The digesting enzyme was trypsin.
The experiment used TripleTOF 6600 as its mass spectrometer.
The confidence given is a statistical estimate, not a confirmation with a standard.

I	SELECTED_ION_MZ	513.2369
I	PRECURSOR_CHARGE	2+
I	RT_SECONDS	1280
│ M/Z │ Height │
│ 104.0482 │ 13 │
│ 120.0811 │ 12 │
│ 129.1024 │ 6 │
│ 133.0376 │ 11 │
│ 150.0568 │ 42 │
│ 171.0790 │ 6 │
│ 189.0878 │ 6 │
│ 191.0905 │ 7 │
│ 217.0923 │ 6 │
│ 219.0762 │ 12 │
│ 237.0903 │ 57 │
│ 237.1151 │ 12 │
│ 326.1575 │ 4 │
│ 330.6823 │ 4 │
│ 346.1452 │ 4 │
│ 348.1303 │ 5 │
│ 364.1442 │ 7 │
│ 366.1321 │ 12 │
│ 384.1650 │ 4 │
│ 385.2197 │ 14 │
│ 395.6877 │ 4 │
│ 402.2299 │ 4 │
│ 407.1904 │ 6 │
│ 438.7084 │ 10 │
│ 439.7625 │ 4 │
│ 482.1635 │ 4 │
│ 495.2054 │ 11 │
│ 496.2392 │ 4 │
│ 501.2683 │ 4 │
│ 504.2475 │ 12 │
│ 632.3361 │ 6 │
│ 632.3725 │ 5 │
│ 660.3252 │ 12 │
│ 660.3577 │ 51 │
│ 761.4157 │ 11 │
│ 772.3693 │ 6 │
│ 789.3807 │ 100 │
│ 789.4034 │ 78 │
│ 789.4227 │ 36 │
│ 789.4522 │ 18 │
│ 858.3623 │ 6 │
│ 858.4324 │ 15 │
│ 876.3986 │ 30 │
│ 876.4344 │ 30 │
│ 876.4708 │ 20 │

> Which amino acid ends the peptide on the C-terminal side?
M (methionine).

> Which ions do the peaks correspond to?
y1	150.0568
y2	237.0903
y3	366.1321
b3	385.2197
b5	660.3577
b5^2+	330.6823
b6	789.3807
b7	876.4344
b7^2+	438.7084
y2-H2O	219.0762
b6-NH3	772.3693
int(VEQF)	504.2475
F immonium	120.0811

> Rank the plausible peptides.
RVEQFESM
Chance of being right: 85%

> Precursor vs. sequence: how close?
The m/z calculates to 513.2397, so the error is -5.4 ppm.

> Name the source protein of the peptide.
FERM domain-containing protein (T265_01853, A0A074ZYC4), residues 1052 to 1059; the same sequence is also encoded elsewhere (other genes: 1).

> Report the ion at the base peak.
m/z 789.3807 = b6; the first 6 residues (RVEQFE), charge 1+.